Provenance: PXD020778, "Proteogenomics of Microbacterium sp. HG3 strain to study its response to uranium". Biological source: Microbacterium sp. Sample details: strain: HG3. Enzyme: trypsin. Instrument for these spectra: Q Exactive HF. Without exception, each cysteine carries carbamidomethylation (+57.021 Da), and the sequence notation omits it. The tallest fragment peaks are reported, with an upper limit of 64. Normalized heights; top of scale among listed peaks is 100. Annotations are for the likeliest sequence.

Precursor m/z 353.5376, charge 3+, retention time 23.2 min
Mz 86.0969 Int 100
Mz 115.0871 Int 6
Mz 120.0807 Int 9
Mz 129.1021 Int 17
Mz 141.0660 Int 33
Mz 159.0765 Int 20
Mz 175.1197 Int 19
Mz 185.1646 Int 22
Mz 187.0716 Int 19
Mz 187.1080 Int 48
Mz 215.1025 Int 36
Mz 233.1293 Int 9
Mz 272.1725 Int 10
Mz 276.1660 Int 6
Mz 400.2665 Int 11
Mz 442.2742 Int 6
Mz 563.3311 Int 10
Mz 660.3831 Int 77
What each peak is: {"86.0969": "L/I immonium", "660.3831": "y5", "187.1080": "int. DV-CO", "215.1025": "int. DV", "159.0765": "a2", "187.0716": "b2", "175.1197": "y1", "400.2665": "y3", "272.1725": "y2", "563.3311": "y4"}
Suggested sequence: ADVLPYKPR
ID confidence: 0.99
Elemental formula: C49H79N13O13 | Matched intensity: 77% | Bond coverage: 6 of 8 | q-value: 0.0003